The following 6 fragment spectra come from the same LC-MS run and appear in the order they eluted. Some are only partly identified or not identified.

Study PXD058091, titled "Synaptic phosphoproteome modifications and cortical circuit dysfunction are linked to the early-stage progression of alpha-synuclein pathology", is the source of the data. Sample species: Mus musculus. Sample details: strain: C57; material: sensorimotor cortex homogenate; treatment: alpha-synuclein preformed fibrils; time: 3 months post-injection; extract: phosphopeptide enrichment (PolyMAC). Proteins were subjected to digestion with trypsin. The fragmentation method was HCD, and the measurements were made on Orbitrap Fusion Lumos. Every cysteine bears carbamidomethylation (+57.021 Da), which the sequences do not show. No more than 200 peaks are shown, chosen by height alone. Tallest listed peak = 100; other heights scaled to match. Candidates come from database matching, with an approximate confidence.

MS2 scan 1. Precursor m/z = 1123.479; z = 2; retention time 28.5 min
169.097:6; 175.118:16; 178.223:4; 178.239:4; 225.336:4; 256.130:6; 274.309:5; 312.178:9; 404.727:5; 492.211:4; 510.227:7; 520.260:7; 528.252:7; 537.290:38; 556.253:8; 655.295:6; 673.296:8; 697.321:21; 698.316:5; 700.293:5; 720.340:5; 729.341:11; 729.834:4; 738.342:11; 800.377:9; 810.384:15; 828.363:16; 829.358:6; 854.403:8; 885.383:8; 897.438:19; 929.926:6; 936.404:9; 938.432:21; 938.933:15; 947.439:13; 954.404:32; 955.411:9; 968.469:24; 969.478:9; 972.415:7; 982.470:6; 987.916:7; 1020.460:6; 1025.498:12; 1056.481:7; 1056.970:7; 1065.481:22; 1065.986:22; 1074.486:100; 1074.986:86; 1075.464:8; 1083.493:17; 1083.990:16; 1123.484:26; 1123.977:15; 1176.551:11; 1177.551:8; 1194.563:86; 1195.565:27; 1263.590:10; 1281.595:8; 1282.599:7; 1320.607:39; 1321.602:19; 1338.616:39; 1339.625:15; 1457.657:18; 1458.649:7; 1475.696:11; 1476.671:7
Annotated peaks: [(175.118, "y1+ +R"), (312.178, "y2+ +H"), (537.290, "y4+ +PQ"), (697.321, "y5+ +C"), (897.438, "y7+ +SL"), (968.469, "y8+ +A"), (1194.563, "y10+ +PE"), (828.363, "b9+"), (885.383, "b10+ +G"), (520.260, "y4-NH3+"), (1176.551, "y10-H2O+"), (1263.590, "y11-H3PO4+"), (1320.607, "y12-H3PO4+"), (1457.657, "y13-H3PO4+"), (729.341, "y13-H3PO4++"), (938.432, "y17-H3PO4++"), (510.227, "b7-H2O+"), (673.296, "b8-H2O+"), (954.404, "b11-H3PO4+"), (1074.486, "precursor-H3PO4++"), (169.097, "PA internal"), (256.130, "SPA internal"), (556.253, "PASYH internal"), (938.933, "y17-H3PO4++ 13C"), (955.411, "b11-H3PO4+ 13C"), (969.478, "y8+ 13C"), (1074.986, "precursor-H3PO4++ 13C"), (1177.551, "y10-H2O+ 13C"), (1195.565, "y10+ 13C"), (1321.602, "y12-H3PO4+ 13C"), (1458.649, "y13-H3PO4+ 13C")]
Possible peptides:
1. AGGSPASYHGS(+79.97)PEASLCPQHR (95%)
Mods: phosphorylation on S11
Observed mass: 2244.943 Da
Residues whose order the peaks leave open: A1-H9, P12-E13, S15-L16, P18-Q19

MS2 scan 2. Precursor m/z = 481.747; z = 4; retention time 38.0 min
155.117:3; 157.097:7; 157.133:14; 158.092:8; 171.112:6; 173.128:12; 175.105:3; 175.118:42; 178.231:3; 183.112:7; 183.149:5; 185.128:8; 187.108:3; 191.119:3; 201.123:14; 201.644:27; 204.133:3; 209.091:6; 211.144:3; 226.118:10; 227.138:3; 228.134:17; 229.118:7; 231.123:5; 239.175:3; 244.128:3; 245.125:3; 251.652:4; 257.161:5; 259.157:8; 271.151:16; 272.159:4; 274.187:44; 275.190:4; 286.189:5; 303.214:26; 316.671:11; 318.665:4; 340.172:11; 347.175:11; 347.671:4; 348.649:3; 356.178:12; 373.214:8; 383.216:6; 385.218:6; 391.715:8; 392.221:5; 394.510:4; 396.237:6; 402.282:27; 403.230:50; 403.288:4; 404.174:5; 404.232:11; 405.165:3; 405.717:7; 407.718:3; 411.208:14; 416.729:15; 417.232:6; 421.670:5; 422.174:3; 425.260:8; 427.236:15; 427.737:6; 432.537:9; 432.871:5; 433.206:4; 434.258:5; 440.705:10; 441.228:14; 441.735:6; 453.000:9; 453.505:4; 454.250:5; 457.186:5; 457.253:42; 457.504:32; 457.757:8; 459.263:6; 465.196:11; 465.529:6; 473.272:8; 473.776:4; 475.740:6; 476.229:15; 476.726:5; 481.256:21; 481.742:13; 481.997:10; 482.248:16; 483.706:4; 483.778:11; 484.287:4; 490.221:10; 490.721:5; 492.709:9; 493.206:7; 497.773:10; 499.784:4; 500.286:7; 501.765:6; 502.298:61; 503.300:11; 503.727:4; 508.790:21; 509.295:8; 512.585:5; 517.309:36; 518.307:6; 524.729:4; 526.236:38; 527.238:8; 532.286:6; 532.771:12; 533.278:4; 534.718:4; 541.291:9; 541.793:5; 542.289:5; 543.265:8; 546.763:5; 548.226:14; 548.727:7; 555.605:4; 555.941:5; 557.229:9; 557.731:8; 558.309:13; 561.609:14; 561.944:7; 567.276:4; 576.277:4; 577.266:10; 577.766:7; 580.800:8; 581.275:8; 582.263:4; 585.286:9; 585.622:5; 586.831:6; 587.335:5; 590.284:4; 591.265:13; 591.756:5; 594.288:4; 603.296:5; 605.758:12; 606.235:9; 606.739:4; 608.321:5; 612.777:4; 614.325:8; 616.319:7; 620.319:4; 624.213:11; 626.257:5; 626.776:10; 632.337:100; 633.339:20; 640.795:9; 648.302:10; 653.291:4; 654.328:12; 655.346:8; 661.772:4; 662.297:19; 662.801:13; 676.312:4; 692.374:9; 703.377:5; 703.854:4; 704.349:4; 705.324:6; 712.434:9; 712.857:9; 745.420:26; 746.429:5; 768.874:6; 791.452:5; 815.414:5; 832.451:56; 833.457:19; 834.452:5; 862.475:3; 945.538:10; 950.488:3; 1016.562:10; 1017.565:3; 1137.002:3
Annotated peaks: [(175.118, "y1+ +R"), (632.337, "b6+"), (316.671, "b6++"), (745.420, "b7+ +L"), (373.214, "b7++"), (832.451, "b8+ +S"), (416.729, "b8++"), (158.092, "y1-NH3+"), (614.325, "b6-H2O+"), (457.253, "precursor-H3PO4++++"), (481.742, "precursor++++"), (226.118, "SVG-H2O internal"), (244.128, "SVG internal"), (417.232, "b8++ 13C"), (457.504, "precursor-H3PO4++++ 13C"), (457.757, "precursor-H3PO4++++ 13C2"), (481.997, "precursor++++ 13C"), (482.248, "precursor++++ 13C2"), (633.339, "b6+ 13C"), (746.429, "b7+ 13C"), (833.457, "b8+ 13C")]
Possible peptides:
1. M(+15.99)KSVGILSPSY(+79.97)TLLYR (50%)
2. M(+15.99)KSVGILSPSYT(+79.97)LLYR (25%)
3. M(+15.99)KSVGILSPS(+79.97)YTLLYR (10%)
4. something else (15%)
Localization is not certain.
Observed mass: 1922.959 Da

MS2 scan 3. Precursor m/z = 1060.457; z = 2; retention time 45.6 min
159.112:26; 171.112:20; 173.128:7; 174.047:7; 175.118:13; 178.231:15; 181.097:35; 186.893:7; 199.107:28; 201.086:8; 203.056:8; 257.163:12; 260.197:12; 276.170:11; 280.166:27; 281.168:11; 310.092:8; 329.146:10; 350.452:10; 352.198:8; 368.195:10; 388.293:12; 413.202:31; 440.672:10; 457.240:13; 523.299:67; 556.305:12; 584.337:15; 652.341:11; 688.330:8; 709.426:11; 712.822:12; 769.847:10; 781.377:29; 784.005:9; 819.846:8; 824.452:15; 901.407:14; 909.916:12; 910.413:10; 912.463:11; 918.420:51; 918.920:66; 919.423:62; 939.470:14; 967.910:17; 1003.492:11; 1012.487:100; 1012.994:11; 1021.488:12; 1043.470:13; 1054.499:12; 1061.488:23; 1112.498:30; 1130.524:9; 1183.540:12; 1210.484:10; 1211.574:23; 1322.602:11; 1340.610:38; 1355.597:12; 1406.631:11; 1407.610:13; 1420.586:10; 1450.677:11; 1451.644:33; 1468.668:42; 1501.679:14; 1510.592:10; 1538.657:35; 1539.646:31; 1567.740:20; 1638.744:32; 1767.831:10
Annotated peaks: [(260.197, "y2+ +IK"), (388.293, "y3+ +K"), (709.426, "y6+ +SSF"), (824.452, "y7+ +D"), (939.470, "y8+ +D"), (1054.499, "y9+ +D"), (1183.540, "y10+ +E"), (1538.657, "y14-H3PO4+"), (769.847, "y14-H3PO4++"), (918.420, "y17-H3PO4++"), (159.112, "a2+"), (918.920, "y17-H3PO4++ 13C"), (919.423, "y17-H3PO4++ 13C2")]
Possible peptides:
1. SVPTVDS(+79.97)GNEDDDSSFKIK (90%)
2. SVPT(+79.97)VDSGNEDDDSSFKIK (5%)
Localization is not certain.
Mods: phosphorylation on S7
Observed mass: 2118.899 Da
Residues whose order the peaks leave open: S1-N9, S14-F16, I18-K19

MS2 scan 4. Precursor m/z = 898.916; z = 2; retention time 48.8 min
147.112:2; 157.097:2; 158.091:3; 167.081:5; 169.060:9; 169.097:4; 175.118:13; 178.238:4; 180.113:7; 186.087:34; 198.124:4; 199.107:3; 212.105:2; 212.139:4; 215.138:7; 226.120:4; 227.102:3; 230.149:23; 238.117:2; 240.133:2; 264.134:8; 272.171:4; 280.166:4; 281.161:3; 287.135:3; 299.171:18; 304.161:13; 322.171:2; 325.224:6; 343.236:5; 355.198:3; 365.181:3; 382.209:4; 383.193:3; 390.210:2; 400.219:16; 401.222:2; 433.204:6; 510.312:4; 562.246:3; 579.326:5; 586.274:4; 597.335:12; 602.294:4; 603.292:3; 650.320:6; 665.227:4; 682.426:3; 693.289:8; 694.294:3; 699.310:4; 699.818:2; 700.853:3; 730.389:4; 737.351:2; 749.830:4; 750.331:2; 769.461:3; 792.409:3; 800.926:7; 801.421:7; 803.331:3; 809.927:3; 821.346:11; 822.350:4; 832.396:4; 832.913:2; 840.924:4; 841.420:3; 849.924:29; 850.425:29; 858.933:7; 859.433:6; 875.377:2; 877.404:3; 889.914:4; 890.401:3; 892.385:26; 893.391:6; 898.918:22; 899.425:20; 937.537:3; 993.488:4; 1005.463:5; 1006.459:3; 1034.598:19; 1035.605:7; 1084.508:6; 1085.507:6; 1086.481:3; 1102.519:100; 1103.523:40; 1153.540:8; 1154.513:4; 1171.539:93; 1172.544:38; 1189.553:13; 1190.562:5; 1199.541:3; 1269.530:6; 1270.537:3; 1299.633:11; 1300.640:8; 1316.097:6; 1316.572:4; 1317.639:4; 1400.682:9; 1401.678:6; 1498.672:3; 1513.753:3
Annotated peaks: [(175.118, "y1+ +R"), (304.161, "y2+ +E"), (433.204, "y3+ +E"), (562.246, "y4+ +E"), (693.289, "y5+ +M"), (821.346, "y6+ +Q"), (892.385, "y7+ +A"), (1005.463, "y8+ +L"), (1102.519, "y9+ +P"), (1269.530, "y10+ +S(+79.97)"), (699.310, "y11++ +K"), (1498.672, "y12+ +T"), (749.830, "y12++"), (186.087, "b2+ +GQ"), (299.171, "b3+ +L"), (400.219, "b4+ +T"), (287.135, "y2-NH3+"), (803.331, "y6-H2O+"), (1084.508, "y9-H2O+"), (1171.539, "y10-H3PO4+"), (586.274, "y10-H3PO4++"), (1299.633, "y11-H3PO4+"), (650.320, "y11-H3PO4++"), (1400.682, "y12-H3PO4+"), (700.853, "y12-H3PO4++"), (1513.753, "y13-H3PO4+"), (169.060, "b2-NH3+"), (281.161, "b3-H2O+"), (382.209, "b4-H2O+"), (383.193, "b4-NH3+"), (597.335, "b6-H3PO4+"), (158.091, "a2+"), (849.924, "precursor-H3PO4++"), (889.914, "precursor-H2O++"), (890.401, "precursor-NH3++"), (898.918, "precursor++"), (212.139, "TK-H2O internal"), (215.138, "LT internal"), (230.149, "TK internal"), (325.224, "LTK-H2O internal"), (343.236, "LTK internal"), (401.222, "b4+ 13C"), (694.294, "y5+ 13C"), (750.331, "y12++ 13C"), (822.350, "y6+ 13C"), (850.425, "precursor-H3PO4++ 13C"), (893.391, "y7+ 13C"), (899.425, "precursor++ 13C"), (1006.459, "y8+ 13C"), (1085.507, "y9-H2O+ 13C"), (1103.523, "y9+ 13C"), (1172.544, "y10-H3PO4+ 13C"), (1270.537, "y10+ 13C"), (1300.640, "y11-H3PO4+ 13C"), (1401.678, "y12-H3PO4+ 13C")]
Possible peptides:
1. GQLTKS(+79.97)PLAQMEEER (99%)
Mods: phosphorylation on S6
Observed mass: 1795.817 Da
Residues whose order the peaks leave open: G1-Q2

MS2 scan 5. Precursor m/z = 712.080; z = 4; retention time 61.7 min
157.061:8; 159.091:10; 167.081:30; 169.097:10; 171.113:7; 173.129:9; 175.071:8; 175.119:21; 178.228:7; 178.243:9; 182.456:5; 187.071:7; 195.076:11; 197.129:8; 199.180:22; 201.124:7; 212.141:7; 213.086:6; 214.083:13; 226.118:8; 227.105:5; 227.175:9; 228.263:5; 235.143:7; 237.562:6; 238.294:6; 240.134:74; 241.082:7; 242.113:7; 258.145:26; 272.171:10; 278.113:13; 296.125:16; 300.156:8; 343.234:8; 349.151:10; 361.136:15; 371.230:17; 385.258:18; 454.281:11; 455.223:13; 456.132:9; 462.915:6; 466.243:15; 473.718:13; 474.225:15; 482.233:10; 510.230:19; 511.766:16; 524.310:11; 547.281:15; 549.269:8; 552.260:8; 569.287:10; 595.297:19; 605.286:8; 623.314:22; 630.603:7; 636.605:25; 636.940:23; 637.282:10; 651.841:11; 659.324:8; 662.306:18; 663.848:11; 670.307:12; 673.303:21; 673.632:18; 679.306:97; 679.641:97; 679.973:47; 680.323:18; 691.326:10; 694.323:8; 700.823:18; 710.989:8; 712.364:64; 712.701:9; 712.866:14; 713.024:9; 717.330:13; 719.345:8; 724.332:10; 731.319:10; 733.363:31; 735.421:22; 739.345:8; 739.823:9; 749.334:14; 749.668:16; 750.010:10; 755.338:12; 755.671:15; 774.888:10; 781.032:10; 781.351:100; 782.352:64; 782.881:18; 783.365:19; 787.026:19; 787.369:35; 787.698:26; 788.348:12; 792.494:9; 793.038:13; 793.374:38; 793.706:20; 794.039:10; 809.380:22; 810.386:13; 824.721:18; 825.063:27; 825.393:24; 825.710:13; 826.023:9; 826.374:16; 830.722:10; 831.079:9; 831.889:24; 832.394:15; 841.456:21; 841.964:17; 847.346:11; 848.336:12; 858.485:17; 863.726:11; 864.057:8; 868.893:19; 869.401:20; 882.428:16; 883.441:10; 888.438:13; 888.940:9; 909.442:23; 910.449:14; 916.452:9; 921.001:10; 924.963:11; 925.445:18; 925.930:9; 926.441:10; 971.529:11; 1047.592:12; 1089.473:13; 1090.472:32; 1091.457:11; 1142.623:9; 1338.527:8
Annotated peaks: [(175.119, "y1+ +R"), (466.243, "y4+ +GSF"), (724.332, "y6+ +EE"), (781.351, "y7+ +G"), (909.442, "y8+ +K"), (455.223, "y8++"), (511.766, "y9++ +L"), (569.287, "y10++ +D"), (670.307, "y12++ +SD"), (825.710, "y23+++"), (258.145, "b3+ +GSI"), (371.230, "b4+ +I"), (240.134, "b3-H2O+"), (788.348, "b16-H2O++"), (343.234, "a4+"), (782.352, "y7+ 13C"), (910.449, "y8+ 13C")]
Possible peptides:
1. GSIILDSGHLS(+79.97)TASSSDDLKGEEGSFR (25%)
2. GSIILDSGHLST(+79.97)ASSSDDLKGEEGSFR (15%)
3. GSIILDSGHLSTAS(+79.97)SSDDLKGEEGSFR (15%)
4. GSIILDS(+79.97)GHLSTASSSDDLKGEEGSFR (15%)
5. something else (30%)
Localization is not certain.
Observed mass: 2844.291 Da

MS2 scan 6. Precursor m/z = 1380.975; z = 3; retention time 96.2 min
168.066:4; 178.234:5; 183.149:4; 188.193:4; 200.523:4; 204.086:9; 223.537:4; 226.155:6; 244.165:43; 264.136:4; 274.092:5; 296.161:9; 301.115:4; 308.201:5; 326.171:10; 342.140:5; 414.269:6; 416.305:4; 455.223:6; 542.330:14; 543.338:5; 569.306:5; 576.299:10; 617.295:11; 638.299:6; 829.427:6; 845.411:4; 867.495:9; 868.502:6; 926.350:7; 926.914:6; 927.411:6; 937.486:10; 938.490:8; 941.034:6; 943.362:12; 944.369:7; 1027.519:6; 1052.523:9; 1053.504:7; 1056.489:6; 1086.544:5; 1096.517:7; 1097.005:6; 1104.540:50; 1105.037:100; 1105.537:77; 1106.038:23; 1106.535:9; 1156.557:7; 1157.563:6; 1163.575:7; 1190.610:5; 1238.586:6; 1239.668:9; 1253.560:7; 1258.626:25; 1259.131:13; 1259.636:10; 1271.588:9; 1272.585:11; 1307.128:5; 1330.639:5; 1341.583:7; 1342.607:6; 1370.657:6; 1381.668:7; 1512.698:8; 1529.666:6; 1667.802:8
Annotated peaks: [(244.165, "y2+ +PK"), (414.269, "y4+ +GL"), (542.330, "y5+ +Q"), (867.495, "y8+ +PLD"), (1027.519, "y9+ +C"), (1156.557, "y10+ +E"), (1271.588, "y11+ +D"), (1370.657, "y12+ +V"), (1104.540, "y20++"), (1253.560, "b12+"), (226.155, "y2-H2O+"), (1667.802, "y15-NH3+"), (1307.128, "y24-NH3++"), (342.140, "b4-H3PO4+"), (455.223, "b5-H3PO4+"), (296.161, "PPT internal"), (301.115, "DQG internal"), (326.171, "PLD internal"), (638.299, "PPTPMN internal"), (543.338, "y5+ 13C"), (868.502, "y8+ 13C"), (1105.037, "y20++ 13C"), (1105.537, "y20++ 13C2"), (1106.038, "y20++ 13C3"), (1157.563, "y10+ 13C"), (1272.585, "y11+ 13C")]
Possible peptides:
1. ASNS(+79.97)LISGLSQDEEDPPLPPTPMNSLVDECPLDQGLPK (35%)
2. ASNSLIS(+79.97)GLSQDEEDPPLPPTPMNSLVDECPLDQGLPK (25%)
3. ASNSLISGLS(+79.97)QDEEDPPLPPTPMNSLVDECPLDQGLPK (15%)
4. AS(+79.97)NSLISGLSQDEEDPPLPPTPMNSLVDECPLDQGLPK (10%)
Localization is not certain.
Observed mass: 4139.903 Da